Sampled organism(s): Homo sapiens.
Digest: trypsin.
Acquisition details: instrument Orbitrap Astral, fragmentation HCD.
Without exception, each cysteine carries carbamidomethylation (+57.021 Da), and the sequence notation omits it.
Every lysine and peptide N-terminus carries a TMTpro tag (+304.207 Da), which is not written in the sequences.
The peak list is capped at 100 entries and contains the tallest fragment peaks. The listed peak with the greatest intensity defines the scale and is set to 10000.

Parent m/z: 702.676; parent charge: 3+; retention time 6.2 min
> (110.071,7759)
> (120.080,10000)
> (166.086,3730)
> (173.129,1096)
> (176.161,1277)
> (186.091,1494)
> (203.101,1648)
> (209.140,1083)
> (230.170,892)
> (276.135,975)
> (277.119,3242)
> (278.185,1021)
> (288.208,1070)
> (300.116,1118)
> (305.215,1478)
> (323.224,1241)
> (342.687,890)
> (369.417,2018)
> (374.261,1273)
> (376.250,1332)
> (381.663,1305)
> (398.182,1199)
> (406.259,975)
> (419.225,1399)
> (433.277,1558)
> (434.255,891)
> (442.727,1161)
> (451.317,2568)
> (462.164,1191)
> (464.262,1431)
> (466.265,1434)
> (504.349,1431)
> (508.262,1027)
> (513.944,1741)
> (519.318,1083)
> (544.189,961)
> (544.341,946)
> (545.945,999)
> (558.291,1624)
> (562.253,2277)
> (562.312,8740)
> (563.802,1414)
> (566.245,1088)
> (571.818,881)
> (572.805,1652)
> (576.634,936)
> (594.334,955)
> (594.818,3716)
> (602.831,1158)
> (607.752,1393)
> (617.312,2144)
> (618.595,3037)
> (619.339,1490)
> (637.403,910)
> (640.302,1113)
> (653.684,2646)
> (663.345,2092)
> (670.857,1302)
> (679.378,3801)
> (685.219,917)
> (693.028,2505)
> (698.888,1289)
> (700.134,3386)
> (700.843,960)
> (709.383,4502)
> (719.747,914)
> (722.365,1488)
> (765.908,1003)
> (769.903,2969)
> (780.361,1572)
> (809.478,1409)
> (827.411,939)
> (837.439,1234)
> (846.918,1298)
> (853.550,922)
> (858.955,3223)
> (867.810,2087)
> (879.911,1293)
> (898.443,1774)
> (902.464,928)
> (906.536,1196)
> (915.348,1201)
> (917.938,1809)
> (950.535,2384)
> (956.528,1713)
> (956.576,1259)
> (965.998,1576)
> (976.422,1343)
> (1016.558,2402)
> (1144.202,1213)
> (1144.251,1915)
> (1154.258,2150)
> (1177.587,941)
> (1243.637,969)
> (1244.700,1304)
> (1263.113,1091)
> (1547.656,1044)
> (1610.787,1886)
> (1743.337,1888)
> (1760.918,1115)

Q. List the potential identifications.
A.
#1 AADFQLHTHVNDGTEF: 0.99

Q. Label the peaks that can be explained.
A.
mz,ion
110.071,Imm-H
120.080,Imm-F
166.086,y1
277.119,y2-H2O
305.215,tag ion
376.250,b1
562.312,b3
594.818,b8(2+)
663.345,b9(2+)
709.383,b4
769.903,b11(2+)
827.411,b12(2+)
837.439,b5
846.918,b13-H2O(2+)
950.535,b6

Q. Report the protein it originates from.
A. Non-selective voltage-gated ion channel VDAC3 (VDAC3, Q9Y277), residues 175 to 190.

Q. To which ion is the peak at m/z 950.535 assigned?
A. At m/z 950.535: b6, corresponding to the first 6 residues (AADFQL), charge 1+.

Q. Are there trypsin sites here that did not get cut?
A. None present.